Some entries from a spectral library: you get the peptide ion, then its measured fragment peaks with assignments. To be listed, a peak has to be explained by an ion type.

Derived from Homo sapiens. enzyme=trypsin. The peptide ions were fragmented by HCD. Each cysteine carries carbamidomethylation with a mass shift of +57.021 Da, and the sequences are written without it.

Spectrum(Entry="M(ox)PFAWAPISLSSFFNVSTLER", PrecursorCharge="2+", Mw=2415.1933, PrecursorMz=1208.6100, mz_values=[1696.8915, 245.0952, 463.2006, 159.0916, 656.3181, 392.1632, 316.1654, 120.0809, 181.0971, 328.1646, 245.1283, 399.2028, 1286.6372, 585.2801, 1767.9296, 175.1190, 374.1524, 217.1332, 605.3295, 183.1489, 720.3165, 1486.7640, 573.2821, 649.2788, 621.2816, 298.1765, 329.1622, 965.5067, 1199.5977, 211.1443, 258.1252, 1399.7308, 1953.9998, 818.4387, 1112.5811, 217.1010, 704.3976, 1678.8656, 445.1896, 201.1234, 435.2074, 280.1649, 518.2928], intensity_values=[100, 73, 62, 61, 61, 57, 56, 41, 39, 36, 35, 32, 30, 28, 28, 27, 26, 25, 24, 23, 22, 20, 19, 19, 18, 14, 14, 14, 14, 13, 13, 11, 11, 11, 10, 10, 10, 10, 10, 9, 9, 9, 8], annotation=["y15", "b2", "b4", "imm. W", "b6-CH4SO", "b3", "int. PFA", "imm. F", "b2-CH4SO", "b3-CH4SO", "int. PF", "b4-CH4SO", "y11", "b5-CH4SO", "y16", "y1", "b3-H2O", "int. PF-CO", "y5", "int. PI-CO", "b6", "y13", "int. PFAWA", "b5", "a5", "int. PIS", "int. AWA", "y8", "y10", "int. PI", "int. AW", "y12", "y17", "y7", "y9", "a2", "y6", "y15-H2O", "b4-H2O", "int. IS", "a4", "int. PIS-H2O", "y4"])
Assignment confidence: secure